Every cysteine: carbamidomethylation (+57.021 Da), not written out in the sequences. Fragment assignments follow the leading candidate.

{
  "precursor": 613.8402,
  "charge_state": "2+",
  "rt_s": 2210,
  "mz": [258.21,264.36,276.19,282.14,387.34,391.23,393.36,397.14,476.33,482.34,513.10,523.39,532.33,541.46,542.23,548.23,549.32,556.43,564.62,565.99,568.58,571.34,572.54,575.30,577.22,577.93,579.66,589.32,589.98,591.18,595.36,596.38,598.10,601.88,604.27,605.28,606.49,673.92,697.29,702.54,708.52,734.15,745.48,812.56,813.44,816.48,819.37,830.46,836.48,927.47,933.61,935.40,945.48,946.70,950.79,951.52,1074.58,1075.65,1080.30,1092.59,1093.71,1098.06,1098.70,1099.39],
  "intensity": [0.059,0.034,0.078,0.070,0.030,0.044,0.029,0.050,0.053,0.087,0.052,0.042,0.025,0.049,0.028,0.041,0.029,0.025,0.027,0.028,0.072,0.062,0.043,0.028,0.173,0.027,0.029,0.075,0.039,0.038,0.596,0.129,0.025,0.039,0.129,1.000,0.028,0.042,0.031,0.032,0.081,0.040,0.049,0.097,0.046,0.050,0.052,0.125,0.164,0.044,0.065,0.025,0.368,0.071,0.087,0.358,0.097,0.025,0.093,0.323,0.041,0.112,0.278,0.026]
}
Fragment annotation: 258.21 [b2-H2O]; 276.19 [b2]; 282.14 [y2]; 391.23 [y7++]; 476.33 [y9++]; 605.28 [precursor-H2O++]; 816.48 [b8]; 927.47 [b9-H2O]; 933.61 [y9-H2O]; 945.48 [b9]; 951.52 [y9]; 1074.58 [b10]; 1075.65 [b10 13C]; 1098.70 [y10]
Top candidate: QFGIVTIGEEK[Label:13C(6)]
Match probability: 45%
Runners-up: other (prob. 55%)
Measured neutral mass: 1225.666 Da

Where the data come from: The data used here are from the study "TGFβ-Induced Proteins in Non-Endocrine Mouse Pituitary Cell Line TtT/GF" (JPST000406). Sample origin: Mus musculus. Conditions of this sample: strain: TtT/GF; material: cultured cells; silac mix: vehicle (light) and SB431542 TGFβ receptor I inhibitor (heavy); fraction: fraction 5. Protease: trypsin. The peptides were measured on LTQ Orbitrap. Expect fragment mass errors of up to 0.5 m/z.